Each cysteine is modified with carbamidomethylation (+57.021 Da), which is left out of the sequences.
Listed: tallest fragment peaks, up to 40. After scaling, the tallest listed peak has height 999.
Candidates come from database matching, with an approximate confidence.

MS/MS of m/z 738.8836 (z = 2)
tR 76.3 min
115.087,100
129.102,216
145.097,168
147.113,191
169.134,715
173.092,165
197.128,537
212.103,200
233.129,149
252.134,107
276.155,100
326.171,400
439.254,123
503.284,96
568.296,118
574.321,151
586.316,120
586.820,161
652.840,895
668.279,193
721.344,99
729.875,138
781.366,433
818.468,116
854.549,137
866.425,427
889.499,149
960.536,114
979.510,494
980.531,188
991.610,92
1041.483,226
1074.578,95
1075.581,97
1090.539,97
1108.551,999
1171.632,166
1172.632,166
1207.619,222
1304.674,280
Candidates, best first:
* ATPVELEYAQVEK (0.99)
PTMs: none; Formula: C66H105N15O23; Calculated monoisotopic mass: 1475.7508 Da; Precursor error: +1.3 ppm; Explained intensity: 69%; Cleavages seen: 9 of 12; Stretches of unproven order: A1-T2, E7-Y8, Q10-V11
Peak annotations: 129.10 y1-H2O, 145.10 a2, 147.11 y1, 169.13 int PV-CO, 173.09 b2, 197.13 int PV, 252.13 b3-H2O, 276.16 y2, 326.17 int PVE, 439.25 int PVEL, 503.28 y4, 568.30 int PVELE, 574.32 y5, 652.84 y11^2, 729.88 parent-H2O^2, 866.43 y7, 979.51 y8, 1090.54 y9-H2O, 1108.55 y9, 1207.62 y10, 1304.67 y11
Looks chimeric with: AGECHLIPYPNAADVSELKK, 3+, precursor 738.04. Ions: 668.28 b6, 781.37 b7, 889.50 y8, 960.54 y9, 1041.48 b9, 1074.58 y10, 1171.63 y11

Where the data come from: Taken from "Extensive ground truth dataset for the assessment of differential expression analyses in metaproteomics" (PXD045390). The proteins were cleaved with trypsin. Precursors were fragmented using HCD; instrument: Orbitrap Exploris 480.